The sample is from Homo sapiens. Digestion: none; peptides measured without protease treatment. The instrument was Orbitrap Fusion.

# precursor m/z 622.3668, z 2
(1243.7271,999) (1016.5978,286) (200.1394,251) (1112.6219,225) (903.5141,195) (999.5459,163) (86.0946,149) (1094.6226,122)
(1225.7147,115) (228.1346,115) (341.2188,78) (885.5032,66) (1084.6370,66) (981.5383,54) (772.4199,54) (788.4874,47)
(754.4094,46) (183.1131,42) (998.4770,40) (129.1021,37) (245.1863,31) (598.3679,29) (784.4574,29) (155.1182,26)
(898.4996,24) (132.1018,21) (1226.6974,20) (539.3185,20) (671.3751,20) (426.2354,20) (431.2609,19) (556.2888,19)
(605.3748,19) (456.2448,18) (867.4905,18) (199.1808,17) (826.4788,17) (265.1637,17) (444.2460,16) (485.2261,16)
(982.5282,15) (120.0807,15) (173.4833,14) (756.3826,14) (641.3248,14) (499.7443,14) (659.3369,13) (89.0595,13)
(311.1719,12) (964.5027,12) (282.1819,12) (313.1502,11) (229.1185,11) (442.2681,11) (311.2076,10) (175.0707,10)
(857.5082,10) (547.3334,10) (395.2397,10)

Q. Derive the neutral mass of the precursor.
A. 1242.719 Da. Working: subtract the proton mass 1.00728 from the m/z, then multiply by 2.

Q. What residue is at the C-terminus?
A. Leucine or isoleucine (L/I).

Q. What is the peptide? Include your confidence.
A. {"NLLDSKINTLL": "99%"}

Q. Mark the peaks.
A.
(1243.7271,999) [precursor] (1016.5978,286) [y9] (200.1394,251) [a2] (1112.6219,225) [b10] (903.5141,195) [y8] (999.5459,163) [b9] (86.0946,149) [L/I immonium] (1094.6226,122) [b10-18]
(1225.7147,115) [n/a] (228.1346,115) [b2] (341.2188,78) [b3] (885.5032,66) [y8-18] (1084.6370,66) [a10] (981.5383,54) [b9-18] (772.4199,54) [n/a] (788.4874,47) [y7]
(754.4094,46) [n/a] (183.1131,42) [n/a] (998.4770,40) [n/a] (129.1021,37) [n/a] (245.1863,31) [y2] (598.3679,29) [n/a] (784.4574,29) [b7] (155.1182,26) [n/a]
(898.4996,24) [b8] (132.1018,21) [y1] (1226.6974,20) [n/a] (539.3185,20) [n/a] (671.3751,20) [b6] (426.2354,20) [n/a] (431.2609,19) [n/a] (556.2888,19) [n/a]
(605.3748,19) [n/a] (456.2448,18) [b4] (867.4905,18) [n/a] (199.1808,17) [n/a] (826.4788,17) [n/a] (265.1637,17) [n/a] (444.2460,16) [int LDSK] (485.2261,16) [n/a]
(982.5282,15) [b9-17] (120.0807,15) [n/a] (173.4833,14) [n/a] (756.3826,14) [n/a] (641.3248,14) [n/a] (499.7443,14) [n/a] (659.3369,13) [n/a] (89.0595,13) [n/a]
(311.1719,12) [n/a] (964.5027,12) [n/a] (282.1819,12) [n/a] (313.1502,11) [n/a] (229.1185,11) [int LD] (442.2681,11) [y4-18] (311.2076,10) [n/a] (175.0707,10) [n/a]
(857.5082,10) [n/a] (547.3334,10) [n/a] (395.2397,10) [n/a]

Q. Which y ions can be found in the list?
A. y1, y2, y7, y8 and y9.